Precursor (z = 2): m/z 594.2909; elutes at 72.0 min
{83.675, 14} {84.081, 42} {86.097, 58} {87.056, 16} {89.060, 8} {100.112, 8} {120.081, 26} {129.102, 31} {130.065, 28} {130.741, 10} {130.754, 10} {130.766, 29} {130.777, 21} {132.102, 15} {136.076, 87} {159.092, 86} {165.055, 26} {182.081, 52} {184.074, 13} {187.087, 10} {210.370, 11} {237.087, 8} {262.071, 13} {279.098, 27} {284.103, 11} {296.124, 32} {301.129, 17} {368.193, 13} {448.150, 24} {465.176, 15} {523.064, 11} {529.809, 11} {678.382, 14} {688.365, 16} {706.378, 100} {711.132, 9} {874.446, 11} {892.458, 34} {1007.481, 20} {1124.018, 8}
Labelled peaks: immonium K-NH3 (84.08) | immonium L/I (86.10) | immonium N (87.06) | immonium Y (136.08) | immonium W (159.09) | y(1) (182.08) | y(2)-NH3 (279.10) | y(2) (296.12) | internal WN (301.13) | y(3)-NH3 (465.18) | a(6) (678.38) | b(6)-H2O (688.37) | b(6) (706.38) | b(7)-H2O (874.45) | b(7) (892.46)
Peptide call: KTEYALWNY
Certainty: 90%
Modifications: none
Elemental formula: C57H78N12O16
Monoisotopic mass: 1186.5659 Da
Precursor error: +1.2 ppm
Share of listed intensity explained: 61%
Source protein: Guanine nucleotide exchange factor subunit RIC1 (RIC1, Q4ADV7)
Organism: Homo sapiens
Measured neutral mass: 1186.567 Da

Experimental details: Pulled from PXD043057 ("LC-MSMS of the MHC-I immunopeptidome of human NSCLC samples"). Taxonomy: Homo sapiens. Conditions of this sample: material: lung tumor tissue; clinical group: non-small cell lung carcinoma; extract: MHC class I immunoprecipitation (W6/32), eluted peptides. Measurement was carried out with no protease digestion. MS/MS acquired on orbitrap.